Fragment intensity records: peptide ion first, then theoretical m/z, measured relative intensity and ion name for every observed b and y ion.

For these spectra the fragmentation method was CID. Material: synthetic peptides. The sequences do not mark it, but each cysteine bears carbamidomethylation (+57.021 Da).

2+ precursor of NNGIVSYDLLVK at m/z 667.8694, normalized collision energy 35
229.093 10 b2
246.181 2 y2
286.115 17 b3
359.265 2 y3
399.199 26 b4
419.239 1 y7^2+
472.349 2 y4
498.267 11 b5
525.316 1 y9^2+
553.826 2 y10^2+
585.299 3 b6
587.376 5 y5
610.848 1 y11^2+
748.362 1 b7
750.440 10 y6
837.472 44 y7
863.389 1 b8
936.540 100 y8
976.473 1 b9
1049.624 6 y9
1089.557 3 b10
1106.646 15 y10
1188.626 5 b11
1220.688 1 y11

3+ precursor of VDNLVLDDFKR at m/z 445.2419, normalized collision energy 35
175.119 1 y1
215.103 10 b2
225.645 3 y3^2+
283.158 3 y4^2+
303.214 1 y2
329.146 4 b3
340.672 4 y5^2+
397.214 16 y6^2+
446.748 1 y7^2+
450.282 1 y3
503.290 10 y8^2+
541.298 2 b5
560.311 100 y9^2+
565.309 2 y4
617.825 41 y10^2+
654.382 1 b6
680.336 8 y5
769.409 1 b7
793.420 3 y6
884.436 1 b8
892.489 1 y7
1005.573 1 y8

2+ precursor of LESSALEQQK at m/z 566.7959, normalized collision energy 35
243.134 32 b2
275.171 3 y2
323.182 1 y5^2+
330.166 7 b3
403.230 11 y3
417.198 2 b4
445.733 6 y8^2+
488.235 11 b5
510.254 4 y9^2+
532.273 32 y4
601.319 10 b6
645.357 33 y5
716.394 16 y6
730.362 8 b7
803.426 14 y7
858.420 3 b8
890.458 100 y8
986.479 9 b9
1019.500 2 y9

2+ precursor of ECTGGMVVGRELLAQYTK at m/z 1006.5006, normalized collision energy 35
391.128 2 b3
411.224 4 y3
448.150 1 b4
505.171 1 b5
524.239 2 b10^2+
539.282 3 y4
561.319 1 y9^2+
588.760 2 b11^2+
610.320 10 y5
636.212 4 b6
639.364 2 y11^2+
645.302 7 b12^2+
688.898 1 y12^2+
701.844 8 b13^2+
723.404 6 y6
735.280 7 b7
737.363 3 b14^2+
754.419 2 y13^2+
782.929 5 y14^2+
836.488 8 y7
882.924 10 b16^2+
891.370 17 b9
933.448 25 b17^2+
941.979 100 y17^2+
965.530 36 y8
1047.471 9 b10
1121.631 5 y9
1176.514 5 b11
1178.653 11 y10
1277.721 3 y11
1289.598 9 b12
1376.790 5 y12
1402.682 20 b13
1473.719 15 b14
1507.830 2 y13
1564.852 2 y14
1601.777 10 b15
1621.873 1 y15
1722.921 1 y16
1764.841 5 b16
1865.888 6 b17
1882.951 2 y17